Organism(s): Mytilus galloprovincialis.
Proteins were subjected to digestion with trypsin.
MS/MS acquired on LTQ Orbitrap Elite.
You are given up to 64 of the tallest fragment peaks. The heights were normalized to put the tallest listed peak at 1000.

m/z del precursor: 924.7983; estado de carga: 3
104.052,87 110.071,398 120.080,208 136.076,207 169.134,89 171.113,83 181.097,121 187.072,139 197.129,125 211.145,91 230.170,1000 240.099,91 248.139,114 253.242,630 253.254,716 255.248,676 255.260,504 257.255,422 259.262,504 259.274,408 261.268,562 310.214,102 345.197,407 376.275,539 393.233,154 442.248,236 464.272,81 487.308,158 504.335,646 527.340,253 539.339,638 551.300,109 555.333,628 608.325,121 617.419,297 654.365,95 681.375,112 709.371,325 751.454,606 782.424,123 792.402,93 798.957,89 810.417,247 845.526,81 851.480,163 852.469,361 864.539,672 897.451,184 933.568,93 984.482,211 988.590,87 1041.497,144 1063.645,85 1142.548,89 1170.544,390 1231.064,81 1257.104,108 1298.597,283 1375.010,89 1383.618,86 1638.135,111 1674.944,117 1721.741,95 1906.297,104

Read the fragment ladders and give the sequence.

The precursor m/z of 924.7983 at charge 3+ translates to a neutral mass of 2771.373 Da.

y ions in order from the C-terminus, measured from water plus a proton (19.018):
y1 376.275: +357.257 = K(+229.16)
y2 504.335: +128.060 = Q
y3 617.419: +113.084 = L/I
y5 845.526: +228.107 = a gap consistent with D + L/I, or E + V, or M + P
Taking the last y ion from MH+ leaves 1926.85 = a stretch of undetermined residues

Here is the b series, read from the N-terminus and starting from a proton (1.007):
b1 393.233: +392.226 = Y with the terminal +229.16
b2 464.272: +71.039 = A
b3 551.300: +87.028 = S
b4 608.325: +57.025 = G
b5 709.371: +101.046 = T
b6 810.417: +101.046 = T
b7 897.451: +87.034 = S
b8 984.482: +87.031 = S
b9 1041.497: +57.015 = G
b10 1170.544: +129.047 = E
b11 1298.597: +128.053 = Q

Given the precursor mass, the b ion at 1298.597 and the y ion at 845.526 break bonds that are 629.26 apart: a stretch of undetermined residues

What the steps support is (+229.16)-YASGTTSSGEQ[629.26][228.107]LQK(+229.16); they leave the rest open. Any L could be I.

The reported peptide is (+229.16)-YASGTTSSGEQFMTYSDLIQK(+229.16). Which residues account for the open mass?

FMTYS accounts for the 629.26 gap (calc. 629.252).
DL accounts for the 228.107 gap (calc. 228.111).
The peptide's calculated mass is 2771.373 Da.

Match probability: 99%
Explained peaks: imm(M) (104.05); imm(F) (120.08); imm(Y) (136.08); intact tag (230.17); y1 (376.28); b1 (393.23); b2 (464.27); y2-NH3 (487.31); y2 (504.34); b3 (551.30); b4 (608.33); y3 (617.42); a5 (681.38); b5 (709.37); a6 (782.42); b6-H2O (792.40); b6 (810.42); y5 (845.53); b7 (897.45); b8 (984.48); b9 (1041.50); a10 (1142.55); b10 (1170.54); b11 (1298.60)